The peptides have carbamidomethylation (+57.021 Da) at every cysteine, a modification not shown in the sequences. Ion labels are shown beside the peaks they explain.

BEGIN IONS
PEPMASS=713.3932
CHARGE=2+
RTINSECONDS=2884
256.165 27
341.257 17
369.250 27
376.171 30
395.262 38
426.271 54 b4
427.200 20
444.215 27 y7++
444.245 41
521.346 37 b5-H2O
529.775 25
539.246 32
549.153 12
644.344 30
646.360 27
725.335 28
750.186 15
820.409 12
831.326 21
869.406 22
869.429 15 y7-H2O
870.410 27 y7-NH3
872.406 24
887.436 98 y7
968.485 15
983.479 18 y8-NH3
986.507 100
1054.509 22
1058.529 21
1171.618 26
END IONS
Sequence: LIAQLAM(ox)HKQEK (uncertain, 60%)
Neutral mass: 1424.772 Da

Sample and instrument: The sample was obtained from Flavobacterium johnsoniae. Recorded for this sample: medium: CYE medium. Proteins were proteolysed with trypsin. Note that the instrument was timsTOF Pro.